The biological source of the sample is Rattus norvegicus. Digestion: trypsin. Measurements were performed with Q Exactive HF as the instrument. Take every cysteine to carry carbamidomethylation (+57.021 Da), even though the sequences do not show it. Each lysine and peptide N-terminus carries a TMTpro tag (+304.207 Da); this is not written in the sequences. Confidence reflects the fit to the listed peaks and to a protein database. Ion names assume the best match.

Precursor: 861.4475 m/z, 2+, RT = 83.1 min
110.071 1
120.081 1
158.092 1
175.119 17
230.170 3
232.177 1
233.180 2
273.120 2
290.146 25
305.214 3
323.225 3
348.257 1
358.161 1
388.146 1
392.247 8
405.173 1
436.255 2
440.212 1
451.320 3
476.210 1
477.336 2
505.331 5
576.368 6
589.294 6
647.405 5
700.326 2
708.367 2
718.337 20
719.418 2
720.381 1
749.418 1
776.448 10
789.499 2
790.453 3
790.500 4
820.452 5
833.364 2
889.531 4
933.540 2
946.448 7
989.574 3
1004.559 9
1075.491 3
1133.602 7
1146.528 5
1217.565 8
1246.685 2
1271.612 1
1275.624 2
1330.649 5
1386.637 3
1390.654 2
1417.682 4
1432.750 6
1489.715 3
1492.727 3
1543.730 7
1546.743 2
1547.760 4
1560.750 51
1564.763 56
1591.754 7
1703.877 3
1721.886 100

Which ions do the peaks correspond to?
1721.886  p
290.146  y2
718.337  y6
175.119  y1
776.448  b5
1004.559  b7
1217.565  y11
392.247  b1
1133.602  b8
946.448  y8
589.294  y5
576.368  b3
1432.750  b11
1146.528  y10
1330.649  y12
647.405  b4
505.331  b2
889.531  b6
305.214  tag ion
1075.491  y9
833.364  y7
1246.685  b9
700.326  y6-H2O
273.120  y2-NH3
477.336  a2
405.173  y3
158.092  y1-NH3
476.210  y4
358.161  int ELD
388.146  y3-NH3

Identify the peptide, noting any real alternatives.
SIAAELDELADDR - 0.99

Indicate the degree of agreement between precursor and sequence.
Since the calculated m/z is 861.4475, the error works out to 0.0 ppm.

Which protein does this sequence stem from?
Syntaxin 16 (Stx16, D3Z9R7), residues 41 to 53.

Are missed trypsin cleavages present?
No, none.

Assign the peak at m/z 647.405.
m/z 647.405, ion b4, the first 4 residues (SIAA), charge 1+.